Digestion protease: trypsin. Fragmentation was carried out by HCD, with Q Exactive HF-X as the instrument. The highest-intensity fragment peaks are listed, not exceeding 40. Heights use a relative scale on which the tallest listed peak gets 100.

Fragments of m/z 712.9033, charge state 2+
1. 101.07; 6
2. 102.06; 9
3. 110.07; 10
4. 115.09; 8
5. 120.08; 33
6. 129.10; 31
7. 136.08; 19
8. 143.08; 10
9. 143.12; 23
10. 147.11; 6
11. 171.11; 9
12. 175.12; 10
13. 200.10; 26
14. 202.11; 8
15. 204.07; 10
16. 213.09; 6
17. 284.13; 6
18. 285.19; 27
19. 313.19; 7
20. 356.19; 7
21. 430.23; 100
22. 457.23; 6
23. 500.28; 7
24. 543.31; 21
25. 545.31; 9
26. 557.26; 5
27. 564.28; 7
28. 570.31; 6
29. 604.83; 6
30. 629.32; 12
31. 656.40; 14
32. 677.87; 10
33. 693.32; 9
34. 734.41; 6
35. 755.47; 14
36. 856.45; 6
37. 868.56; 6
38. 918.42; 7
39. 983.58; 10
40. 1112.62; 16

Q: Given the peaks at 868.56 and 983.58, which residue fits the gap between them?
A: Spacing 115.02 -> aspartate (D), residue mass 115.03.

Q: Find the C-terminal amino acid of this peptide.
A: K (lysine).

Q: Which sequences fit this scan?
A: AAGIEDLVIIPGEK
P(correct): 0.99

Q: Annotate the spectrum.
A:
147.11  y1
430.23  y4
543.31  y5
656.40  y6
755.47  y7
868.56  y8
983.58  y9
1112.62  y10
143.08  b2
200.10  b3
313.19  b4
557.26  b6
129.10  y1-H2O
115.09  a2
285.19  a4
143.12  internal GI-CO
171.11  internal GI
284.13  internal PGE
457.23  internal EDLV
102.06  immonium E

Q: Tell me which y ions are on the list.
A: y1, y4, y5, y6, y7, y8, y9 and y10.